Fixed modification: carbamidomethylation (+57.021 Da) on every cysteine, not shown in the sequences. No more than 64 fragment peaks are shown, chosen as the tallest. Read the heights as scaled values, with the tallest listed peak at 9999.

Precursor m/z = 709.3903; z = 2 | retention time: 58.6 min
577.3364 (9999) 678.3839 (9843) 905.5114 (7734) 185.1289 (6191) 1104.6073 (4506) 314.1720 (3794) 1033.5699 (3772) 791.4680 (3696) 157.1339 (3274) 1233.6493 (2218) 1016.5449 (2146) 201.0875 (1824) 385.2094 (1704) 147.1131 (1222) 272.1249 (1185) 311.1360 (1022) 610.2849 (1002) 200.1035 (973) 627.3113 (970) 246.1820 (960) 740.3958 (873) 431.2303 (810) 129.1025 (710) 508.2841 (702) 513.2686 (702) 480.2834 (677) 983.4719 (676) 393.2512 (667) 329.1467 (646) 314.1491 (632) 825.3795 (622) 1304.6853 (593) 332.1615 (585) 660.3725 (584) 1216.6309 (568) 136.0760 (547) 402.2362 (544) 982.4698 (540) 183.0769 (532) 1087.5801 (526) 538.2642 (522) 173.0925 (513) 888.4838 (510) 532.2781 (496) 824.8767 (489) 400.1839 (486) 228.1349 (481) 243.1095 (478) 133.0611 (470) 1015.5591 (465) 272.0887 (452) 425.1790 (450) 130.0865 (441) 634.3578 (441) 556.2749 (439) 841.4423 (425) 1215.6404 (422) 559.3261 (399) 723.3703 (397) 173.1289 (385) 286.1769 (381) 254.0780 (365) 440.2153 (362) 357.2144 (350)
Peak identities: [(147.1131, "y1 +K"), (246.1820, "y2 +V"), (393.2512, "y3 +F"), (480.2834, "y4 +S"), (577.3364, "y5 +P"), (678.3839, "y6 +T"), (791.4680, "y7 +I"), (905.5114, "y8 +N"), (1033.5699, "y9 +Q"), (1104.6073, "y10 +A"), (1233.6493, "y11 +E"), (1304.6853, "y12 +A"), (185.1289, "b2 +LA"), (314.1720, "b3 +E"), (385.2094, "b4 +A"), (513.2686, "b5 +Q"), (627.3113, "b6 +N"), (740.3958, "b7 +I"), (841.4423, "b8 +T"), (129.1025, "y1-H2O"), (130.0865, "y1-NH3"), (559.3261, "y5-H2O"), (660.3725, "y6-H2O"), (888.4838, "y8-NH3"), (1015.5591, "y9-H2O"), (1016.5449, "y9-NH3"), (508.2841, "y9-H2O^2"), (1087.5801, "y10-NH3"), (1215.6404, "y11-H2O"), (1216.6309, "y11-NH3"), (610.2849, "b6-NH3"), (723.3703, "b7-NH3"), (157.1339, "a2"), (286.1769, "a3"), (357.2144, "a4"), (173.0925, "internal AE-CO"), (183.0769, "internal AE-H2O"), (200.1035, "internal AQ"), (201.0875, "internal AE"), (228.1349, "internal NI"), (243.1095, "internal QN"), (272.1249, "internal AEA"), (311.1360, "internal EAQ-H2O"), (314.1491, "internal AQN"), (329.1467, "internal EAQ"), (332.1615, "internal PSF"), (400.1839, "internal AEAQ"), (431.2303, "internal PSFV")]
Leading candidate: LAEAQNITPSFVK
Confidence: 0.99
Modifications: none | Chemical formula: C64H104N16O20 | Mass error: +3.4 ppm | Intensity explained: 91% | Backbone bonds with an ion: 12 of 12 | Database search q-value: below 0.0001 | Protein match: ATP-dependent zinc metalloprotease YME1L1 (Yme1l1, A0A9J7FM77) | Location: 175-187 | Order not shown by the fragments: none

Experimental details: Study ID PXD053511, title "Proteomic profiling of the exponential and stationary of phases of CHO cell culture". The sample comes from Cricetulus griseus. Cells treated briefly with cycloheximide, pelleted, RIPA lysis with sonication, semi-automated SP3 tryptic digestion; nano-LC C18 (50 cm PepMap) 140 min gradient, Orbitrap Eclipse positive-mode DDA with HCD, Orbitrap MS2. The sample: strain: CHO-K1GS (non-antibody producing); material: cell pellet; medium: CD FortiCHO with 4 mM L-glutamine; treatment: cycloheximide before harvest; dose: 100 µg/ml for 5 min; time: 96 h (exponential phase). The protease used was trypsin. These are HCD spectra acquired on Orbitrap Eclipse.